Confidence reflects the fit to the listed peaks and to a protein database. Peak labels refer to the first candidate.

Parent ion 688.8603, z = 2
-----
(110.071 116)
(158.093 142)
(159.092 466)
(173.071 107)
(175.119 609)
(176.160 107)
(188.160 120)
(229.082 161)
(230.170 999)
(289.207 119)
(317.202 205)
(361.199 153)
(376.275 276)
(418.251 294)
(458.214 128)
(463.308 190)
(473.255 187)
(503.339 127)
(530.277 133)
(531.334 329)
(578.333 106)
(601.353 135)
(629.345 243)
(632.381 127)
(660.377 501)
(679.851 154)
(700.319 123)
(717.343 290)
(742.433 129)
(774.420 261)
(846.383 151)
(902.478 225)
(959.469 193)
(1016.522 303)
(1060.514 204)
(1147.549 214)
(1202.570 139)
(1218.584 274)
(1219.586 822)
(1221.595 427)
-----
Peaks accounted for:
y1-17: 158.093
W immonium: 159.092
y1: 175.119
cleaved tag: 230.170
a1: 289.207
b1: 317.202
y2: 361.199
b2: 418.251
y3-17: 458.214
a3: 503.339
b3: 531.334
a4: 632.381
b4: 660.377
prec-18^2+: 679.851
y5-17: 700.319
y5: 717.343
b5: 774.420
y6: 846.383
b6: 902.478
y7: 959.469
b7: 1016.522
y8: 1060.514
Suggested sequence: [TMT6plex]-STLENQNWR
ID confidence: very high, 99%
Chemical formula: C56[13C]4H94N17[15N]O19
Monoisotopic mass: 1375.7047 Da
Species: Homo sapiens
Neutral mass: 1375.706 Da

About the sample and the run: The sample derives from Homo sapiens. enzyme=trypsin. Ions fragmented via HCD.